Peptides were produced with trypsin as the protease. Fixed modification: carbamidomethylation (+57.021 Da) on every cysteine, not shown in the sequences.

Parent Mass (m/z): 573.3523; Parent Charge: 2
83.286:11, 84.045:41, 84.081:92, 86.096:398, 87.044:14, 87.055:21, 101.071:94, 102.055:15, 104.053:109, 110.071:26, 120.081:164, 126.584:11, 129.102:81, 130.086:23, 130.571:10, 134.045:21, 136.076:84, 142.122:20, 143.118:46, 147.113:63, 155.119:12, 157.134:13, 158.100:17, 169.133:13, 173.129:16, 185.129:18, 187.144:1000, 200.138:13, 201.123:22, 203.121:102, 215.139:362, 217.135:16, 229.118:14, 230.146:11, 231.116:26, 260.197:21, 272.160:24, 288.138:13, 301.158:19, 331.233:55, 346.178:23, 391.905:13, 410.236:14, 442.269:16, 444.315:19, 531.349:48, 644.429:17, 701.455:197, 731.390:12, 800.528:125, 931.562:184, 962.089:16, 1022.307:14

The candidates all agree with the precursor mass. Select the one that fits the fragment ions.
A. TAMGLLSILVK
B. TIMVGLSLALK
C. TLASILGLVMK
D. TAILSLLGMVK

B

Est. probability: 99%
Annotation: 187.144 a2, 86.096 immonium L/I, 215.139 b2, 701.455 y7, 931.562 y9, 800.528 y8, 104.053 immonium M, 203.121 internal MV-CO, 84.081 immonium K-NH3, 129.102 y1-H2O, 147.113 y1, 331.233 y3, 531.349 y5, 231.116 internal MV, 272.160 internal SLA, 346.178 b3, 130.086 y1-NH3, 201.123 internal LS, 260.197 y2, 444.315 y4, 185.129 internal LA, 644.429 y6, 173.129 internal LS-CO, 288.138 internal MVG, 157.134 internal LA-CO